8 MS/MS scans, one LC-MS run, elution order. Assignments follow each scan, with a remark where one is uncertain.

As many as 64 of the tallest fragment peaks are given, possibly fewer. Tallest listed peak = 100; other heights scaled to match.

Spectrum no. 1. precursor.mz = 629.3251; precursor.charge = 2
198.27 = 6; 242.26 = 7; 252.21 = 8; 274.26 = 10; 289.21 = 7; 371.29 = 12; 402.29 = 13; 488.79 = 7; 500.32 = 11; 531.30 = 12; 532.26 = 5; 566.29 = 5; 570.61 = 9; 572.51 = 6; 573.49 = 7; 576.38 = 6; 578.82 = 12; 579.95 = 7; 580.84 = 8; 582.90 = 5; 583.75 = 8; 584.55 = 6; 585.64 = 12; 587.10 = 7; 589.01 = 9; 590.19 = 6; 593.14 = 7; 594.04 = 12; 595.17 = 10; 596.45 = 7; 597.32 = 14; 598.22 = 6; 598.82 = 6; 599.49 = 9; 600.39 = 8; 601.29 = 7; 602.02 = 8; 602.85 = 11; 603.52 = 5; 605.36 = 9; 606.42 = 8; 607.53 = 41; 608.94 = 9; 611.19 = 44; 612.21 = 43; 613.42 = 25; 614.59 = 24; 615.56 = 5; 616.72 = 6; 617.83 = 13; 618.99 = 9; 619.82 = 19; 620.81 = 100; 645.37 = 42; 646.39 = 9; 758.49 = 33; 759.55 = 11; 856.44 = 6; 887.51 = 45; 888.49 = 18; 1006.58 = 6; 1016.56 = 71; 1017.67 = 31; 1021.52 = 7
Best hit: LQQ(+0.98)ELDQLNR
Conf.: 98%
Assigned peaks:
b2	242.26
y2	289.21
b3	371.29
y3	402.29
b4	500.32
b5-NH3	596.45
b5	613.42
prec-H2O++	620.81
y5	645.37
y5 M+1	646.39
y6	758.49
y6 M+1	759.55
b7	856.44
y7	887.51
y7 M+1	888.49
y8	1016.56
y8 M+1	1017.67

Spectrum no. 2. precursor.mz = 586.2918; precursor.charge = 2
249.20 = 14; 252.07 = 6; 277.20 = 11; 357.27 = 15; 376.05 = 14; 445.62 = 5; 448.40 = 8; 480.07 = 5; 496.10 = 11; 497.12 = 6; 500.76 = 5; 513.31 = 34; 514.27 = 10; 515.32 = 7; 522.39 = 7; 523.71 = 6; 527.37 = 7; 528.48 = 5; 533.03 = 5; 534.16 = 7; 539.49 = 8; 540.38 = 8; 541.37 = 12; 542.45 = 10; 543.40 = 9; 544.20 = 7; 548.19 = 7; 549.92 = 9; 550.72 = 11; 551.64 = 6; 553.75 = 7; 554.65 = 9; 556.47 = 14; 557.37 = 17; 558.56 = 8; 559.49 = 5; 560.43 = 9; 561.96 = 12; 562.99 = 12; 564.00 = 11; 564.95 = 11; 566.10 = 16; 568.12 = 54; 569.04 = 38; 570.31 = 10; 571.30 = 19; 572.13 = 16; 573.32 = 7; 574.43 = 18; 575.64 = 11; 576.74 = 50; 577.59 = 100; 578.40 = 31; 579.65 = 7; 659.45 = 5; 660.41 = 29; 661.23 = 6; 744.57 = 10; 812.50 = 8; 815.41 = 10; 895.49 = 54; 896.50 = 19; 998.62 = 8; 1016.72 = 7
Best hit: YLC(+47.98)SGSRPLK
Conf.: 90%
Assigned peaks:
a2	249.20
b2	277.20
y3	357.27
y8++	448.40
y4	513.31
y4 M+1	514.27
prec-H2O++	577.59
y7	744.57
b7	815.41
y8	895.49
y8 M+1	896.50

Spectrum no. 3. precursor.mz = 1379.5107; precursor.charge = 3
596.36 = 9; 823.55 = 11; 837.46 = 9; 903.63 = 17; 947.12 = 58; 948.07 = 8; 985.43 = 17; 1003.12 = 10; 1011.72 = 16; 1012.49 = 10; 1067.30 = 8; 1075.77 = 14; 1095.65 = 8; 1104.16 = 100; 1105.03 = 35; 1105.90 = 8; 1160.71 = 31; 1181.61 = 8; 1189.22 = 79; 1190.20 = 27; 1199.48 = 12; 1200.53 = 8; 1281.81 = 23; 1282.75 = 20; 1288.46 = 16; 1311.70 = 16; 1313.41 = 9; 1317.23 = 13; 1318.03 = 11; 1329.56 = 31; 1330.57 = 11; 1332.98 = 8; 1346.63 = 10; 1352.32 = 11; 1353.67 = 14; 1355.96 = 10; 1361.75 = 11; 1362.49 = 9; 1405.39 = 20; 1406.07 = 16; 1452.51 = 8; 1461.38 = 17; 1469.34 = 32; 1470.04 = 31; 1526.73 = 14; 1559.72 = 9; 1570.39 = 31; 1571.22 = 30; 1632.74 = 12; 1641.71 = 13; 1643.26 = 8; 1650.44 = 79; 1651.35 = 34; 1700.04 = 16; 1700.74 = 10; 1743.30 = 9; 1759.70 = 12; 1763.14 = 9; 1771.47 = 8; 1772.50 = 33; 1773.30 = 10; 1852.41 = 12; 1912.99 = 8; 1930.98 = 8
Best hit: VSSC(+57.02)C(+57.02)GSVC(+57.02)SDQSC(+57.02)GQGLGQESC(+57.02)C(+57.02)RPSC(+57.02)C(+57.02)QTTC(+57.02)C(+57.02)R selected as M+1
Conf.: 40%
Other candidates: VSSC(+57.02)C(+57.02)GSVC(+57.02)SDQSC(+57.02)GQGLGQ(+0.98)ESC(+57.02)C(+57.02)RPSC(+57.02)C(+57.02)QTTC(+57.02)C(+57.02)R (prob. 20%); VSSC(+57.02)C(+57.02)GSVC(+57.02)SDQSC(+57.02)GQGLGQESC(+57.02)C(+57.02)RPSC(+57.02)C(+57.02)Q(+0.98)TTC(+57.02)C(+57.02)R (prob. 15%); VSSC(+57.02)C(+57.02)GSVC(+57.02)SDQSC(+57.02)GQ(+0.98)GLGQESC(+57.02)C(+57.02)RPSC(+57.02)C(+57.02)QTTC(+57.02)C(+57.02)R (prob. 10%); another sequence or form (prob. 15%)
Assigned peaks (first sequence):
y4	596.36
y12++	823.55
b8	837.46
y13++	903.63
y14++	947.12
y7	985.43
b10-NH3	1067.30
y17++	1104.16
y18++	1160.71
y19++	1189.22
b11	1199.48
b11 M+1	1200.53
y21++	1281.81
y32+++	1288.46
b24-H2O++ or y33+++	1317.23
y10	1329.56
y10 M+1	1330.57
y22++	1361.75
y23++	1405.39
b26++	1452.51
y24++	1469.34
y25++	1526.73
y26++	1570.39
y27++	1650.44
y28++	1700.04
y29++	1743.30
b16	1759.70
y30++	1771.47

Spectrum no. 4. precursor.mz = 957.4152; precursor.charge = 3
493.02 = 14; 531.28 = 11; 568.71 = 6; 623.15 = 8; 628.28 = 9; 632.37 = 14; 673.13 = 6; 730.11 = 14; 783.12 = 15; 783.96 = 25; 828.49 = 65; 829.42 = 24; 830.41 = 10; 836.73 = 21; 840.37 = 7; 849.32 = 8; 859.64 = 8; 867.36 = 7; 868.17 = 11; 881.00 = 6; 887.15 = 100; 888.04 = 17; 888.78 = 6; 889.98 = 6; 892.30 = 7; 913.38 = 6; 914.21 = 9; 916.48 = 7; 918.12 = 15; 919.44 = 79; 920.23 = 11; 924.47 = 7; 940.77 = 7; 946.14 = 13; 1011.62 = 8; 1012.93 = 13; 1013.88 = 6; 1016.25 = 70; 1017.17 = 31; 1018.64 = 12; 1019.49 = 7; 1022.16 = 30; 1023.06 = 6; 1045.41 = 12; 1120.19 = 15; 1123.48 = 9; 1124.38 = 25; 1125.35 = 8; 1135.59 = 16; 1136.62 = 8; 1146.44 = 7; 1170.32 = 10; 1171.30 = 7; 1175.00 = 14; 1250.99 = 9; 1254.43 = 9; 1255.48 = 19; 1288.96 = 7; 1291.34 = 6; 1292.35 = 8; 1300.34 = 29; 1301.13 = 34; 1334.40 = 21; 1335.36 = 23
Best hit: DPC(+57.02)C(+57.02)C(+57.02)RPVTC(+57.02)QTTVC(+47.98)RPVTC(+57.02)VPR
Conf.: 85%
Other candidates: another sequence or form (prob. 15%)
Assigned peaks:
y8++	493.02
y4	531.28
y5	632.37
y13++	783.12
y7	828.49
y7 M+1	829.42
b6	849.32
b14-H2O++	859.64
y21+++	887.15
y22+++	919.44
y17++	1011.62
b16-H2O++	1012.93
b16++	1022.16
b8	1045.41
b18++	1120.19
y9	1135.59
y9 M+1	1136.62
b9	1146.44
b20++	1250.99
b21++	1300.34

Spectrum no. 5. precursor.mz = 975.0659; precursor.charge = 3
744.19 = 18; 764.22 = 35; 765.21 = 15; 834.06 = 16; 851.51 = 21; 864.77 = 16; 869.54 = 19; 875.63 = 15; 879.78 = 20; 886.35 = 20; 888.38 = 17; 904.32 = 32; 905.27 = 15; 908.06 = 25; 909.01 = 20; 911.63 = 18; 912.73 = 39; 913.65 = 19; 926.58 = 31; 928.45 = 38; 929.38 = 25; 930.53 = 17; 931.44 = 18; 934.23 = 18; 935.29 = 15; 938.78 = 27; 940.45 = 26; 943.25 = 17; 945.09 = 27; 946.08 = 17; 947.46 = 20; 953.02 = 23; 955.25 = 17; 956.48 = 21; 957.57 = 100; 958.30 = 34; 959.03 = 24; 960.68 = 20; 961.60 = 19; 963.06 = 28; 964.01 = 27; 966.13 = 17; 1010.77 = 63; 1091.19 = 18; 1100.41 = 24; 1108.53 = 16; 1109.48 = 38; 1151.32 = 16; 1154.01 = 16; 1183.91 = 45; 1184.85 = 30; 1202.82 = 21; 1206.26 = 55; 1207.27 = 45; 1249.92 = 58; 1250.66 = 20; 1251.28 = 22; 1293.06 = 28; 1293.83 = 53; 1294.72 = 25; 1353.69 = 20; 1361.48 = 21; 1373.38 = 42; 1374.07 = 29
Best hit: TTC(+57.02)YRPAC(+57.02)VISTC(+57.02)PRPVC(+57.02)C(+57.02)ASSC(+57.02)C(+57.02)
Conf.: 99%
Assigned peaks:
y6	744.19
y14++	851.51
y7	904.32
y7 M+1	905.27
y15++ or y22+++	908.06
b15++	912.73
y16++	957.57
b17++	1010.77
y9	1100.41
b9	1109.48
b20++	1206.26
b21++	1249.92
b22++	1293.06
y11	1353.69
b23++	1373.38

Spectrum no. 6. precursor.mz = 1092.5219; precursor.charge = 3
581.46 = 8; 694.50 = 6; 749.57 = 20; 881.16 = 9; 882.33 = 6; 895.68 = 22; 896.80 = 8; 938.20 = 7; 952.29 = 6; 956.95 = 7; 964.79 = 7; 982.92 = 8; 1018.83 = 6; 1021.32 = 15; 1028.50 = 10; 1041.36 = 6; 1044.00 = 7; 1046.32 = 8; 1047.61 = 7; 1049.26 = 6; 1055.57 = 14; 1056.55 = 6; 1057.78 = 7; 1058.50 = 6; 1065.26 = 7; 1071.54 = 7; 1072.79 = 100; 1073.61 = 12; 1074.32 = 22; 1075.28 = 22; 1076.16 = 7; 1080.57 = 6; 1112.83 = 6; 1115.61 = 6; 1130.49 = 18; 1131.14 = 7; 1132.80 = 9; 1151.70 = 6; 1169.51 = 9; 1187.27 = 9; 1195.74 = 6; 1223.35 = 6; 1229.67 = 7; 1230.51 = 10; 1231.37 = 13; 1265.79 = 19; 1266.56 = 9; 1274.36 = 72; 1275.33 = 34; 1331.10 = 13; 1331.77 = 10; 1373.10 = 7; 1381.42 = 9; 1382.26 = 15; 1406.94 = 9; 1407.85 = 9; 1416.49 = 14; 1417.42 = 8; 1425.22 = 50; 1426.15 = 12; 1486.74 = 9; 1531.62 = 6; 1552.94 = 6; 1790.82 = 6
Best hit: ITNVSTISSNN(+0.98)GC(+57.02)HPGGLTVNNC(+57.02)QPAGHVLR
Conf.: 85%
Other candidates: another sequence or form (prob. 15%)
Assigned peaks:
y5	581.46
y7	749.57
y17++	895.68
y29+++	1021.32
y19++	1044.00
y20++	1072.79
b11-NH3	1115.61
y21++	1130.49
b11	1132.80
y10	1151.70
y22++	1187.27
y23++	1230.51
y11 or y24-NH3++	1265.79
y24++	1274.36
y25++	1331.10
y26++	1381.42
b14	1486.74

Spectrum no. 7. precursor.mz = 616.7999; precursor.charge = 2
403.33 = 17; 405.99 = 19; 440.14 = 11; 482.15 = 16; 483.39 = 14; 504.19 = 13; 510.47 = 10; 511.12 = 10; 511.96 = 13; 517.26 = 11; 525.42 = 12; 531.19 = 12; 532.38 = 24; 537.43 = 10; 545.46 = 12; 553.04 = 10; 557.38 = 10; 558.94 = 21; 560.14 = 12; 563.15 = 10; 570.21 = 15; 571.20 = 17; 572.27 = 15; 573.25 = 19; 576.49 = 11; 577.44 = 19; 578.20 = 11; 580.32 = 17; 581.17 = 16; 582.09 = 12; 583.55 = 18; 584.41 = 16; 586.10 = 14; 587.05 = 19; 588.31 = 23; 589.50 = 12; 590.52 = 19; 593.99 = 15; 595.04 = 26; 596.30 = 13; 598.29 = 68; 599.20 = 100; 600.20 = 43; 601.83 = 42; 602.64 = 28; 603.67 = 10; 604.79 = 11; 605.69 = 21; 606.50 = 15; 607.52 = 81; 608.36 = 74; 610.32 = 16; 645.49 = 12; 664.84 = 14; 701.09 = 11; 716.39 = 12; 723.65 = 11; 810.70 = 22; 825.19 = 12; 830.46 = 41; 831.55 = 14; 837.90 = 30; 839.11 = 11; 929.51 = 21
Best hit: (+42.01)-C(+57.02)TVNALEVER
Conf.: 70%
Other candidates: another sequence or form (prob. 30%)
Assigned peaks:
y3 or b3	403.33
b4	517.26
y4	532.38
b5	588.31
prec-H2O++	607.52
y5	645.49
y6	716.39
y7	830.46
y7 M+1	831.55
b8 or y8	929.51

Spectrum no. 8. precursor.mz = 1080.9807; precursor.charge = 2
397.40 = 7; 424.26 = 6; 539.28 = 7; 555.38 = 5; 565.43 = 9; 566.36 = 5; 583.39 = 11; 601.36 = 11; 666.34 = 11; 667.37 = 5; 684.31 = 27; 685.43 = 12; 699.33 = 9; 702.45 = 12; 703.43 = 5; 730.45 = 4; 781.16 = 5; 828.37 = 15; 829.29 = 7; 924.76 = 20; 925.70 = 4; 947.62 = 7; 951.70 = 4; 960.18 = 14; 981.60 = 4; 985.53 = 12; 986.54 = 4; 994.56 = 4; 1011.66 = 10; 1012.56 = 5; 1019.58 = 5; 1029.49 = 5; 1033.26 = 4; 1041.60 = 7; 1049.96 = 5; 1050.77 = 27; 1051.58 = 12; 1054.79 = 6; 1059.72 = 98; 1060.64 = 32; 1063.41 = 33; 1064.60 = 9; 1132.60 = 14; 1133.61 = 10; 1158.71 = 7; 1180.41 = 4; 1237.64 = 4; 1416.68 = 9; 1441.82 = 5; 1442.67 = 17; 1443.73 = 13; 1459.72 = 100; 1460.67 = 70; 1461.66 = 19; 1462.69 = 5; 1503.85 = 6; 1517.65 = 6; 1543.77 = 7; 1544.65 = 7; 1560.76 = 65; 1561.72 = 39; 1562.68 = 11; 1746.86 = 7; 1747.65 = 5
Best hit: ELATWTPTEFR(+0.98)EC(+57.02)DYNK
Conf.: 90%
Assigned peaks:
b4-H2O	397.40
y3	424.26
y4	539.28
b5-H2O	583.39
b5	601.36
b6-H2O	684.31
b6-H2O M+1	685.43
y5	699.33
b6	702.45
b6 M+1	703.43
y11++	730.45
y12++	781.16
y6	828.37
y6 M+1	829.29
y14++	924.76
y15++	960.18
y7	985.53
y7 M+1	986.54
b9-H2O	1011.66
b9	1029.49
y8	1132.60
y8 M+1	1133.61
b10-H2O	1158.71
y11-H2O	1441.82
y11-NH3	1442.67
y11-NH3 M+1	1443.73
y11	1459.72
y11 M+1	1460.67
y12-NH3	1543.77
y12-NH3 M+1	1544.65
y12	1560.76
y12 M+1	1561.72
y13	1746.86

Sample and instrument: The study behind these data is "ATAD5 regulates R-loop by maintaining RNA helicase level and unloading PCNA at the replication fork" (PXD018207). Taxon: Homo sapiens. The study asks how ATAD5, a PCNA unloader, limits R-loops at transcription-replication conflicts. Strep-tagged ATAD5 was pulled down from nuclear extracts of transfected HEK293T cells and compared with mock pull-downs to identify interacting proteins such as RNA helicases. Sample details: strain: HEK293T; material: nuclear extract; extract: Strep-Tactin pull-down. The enzyme used for digestion was trypsin. The measurements used Orbitrap Fusion Lumos as the mass spectrometer and CID for fragmentation. Fragments were measured at unit resolution, so match them within 0.5 m/z.